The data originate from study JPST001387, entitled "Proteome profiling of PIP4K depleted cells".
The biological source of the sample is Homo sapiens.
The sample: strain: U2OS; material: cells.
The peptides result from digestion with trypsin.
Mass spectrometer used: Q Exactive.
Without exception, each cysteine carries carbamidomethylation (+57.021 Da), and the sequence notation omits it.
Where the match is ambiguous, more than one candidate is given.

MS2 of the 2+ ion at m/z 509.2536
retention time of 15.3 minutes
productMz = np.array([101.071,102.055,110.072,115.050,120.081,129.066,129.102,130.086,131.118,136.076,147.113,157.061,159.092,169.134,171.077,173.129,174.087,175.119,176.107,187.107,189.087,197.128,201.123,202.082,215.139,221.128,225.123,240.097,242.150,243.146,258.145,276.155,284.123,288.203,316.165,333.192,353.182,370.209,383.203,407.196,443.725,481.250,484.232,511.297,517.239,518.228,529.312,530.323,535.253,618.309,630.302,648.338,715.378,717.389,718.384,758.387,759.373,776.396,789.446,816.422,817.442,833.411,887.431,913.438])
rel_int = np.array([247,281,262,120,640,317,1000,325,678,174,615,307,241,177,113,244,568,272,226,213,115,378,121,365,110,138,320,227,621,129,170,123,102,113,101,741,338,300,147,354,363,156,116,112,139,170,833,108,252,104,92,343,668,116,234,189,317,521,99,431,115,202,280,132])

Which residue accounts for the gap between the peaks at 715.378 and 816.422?
Taking the difference yields 101.044, in agreement with threonine (T), residue mass 101.048.

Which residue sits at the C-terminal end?
Lysine [K].

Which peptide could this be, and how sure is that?
NSTGEPVWK
Confidence: near certain, 99%

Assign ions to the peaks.
129.102: y1-H2O
529.312: y4
333.192: y2
715.378: y6
147.113: y1
174.087: a2
816.422: y7
202.082: b2
130.086: y1-NH3
102.055: immonium E
159.092: immonium W
284.123: internal-GEP
316.165: y2-NH3

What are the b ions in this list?
b2.

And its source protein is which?
Sec1 family domain-containing protein 1 (SCFD1, Q8WVM8), residues 36 to 44.

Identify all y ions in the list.
y1, y2, y4, y6 and y7.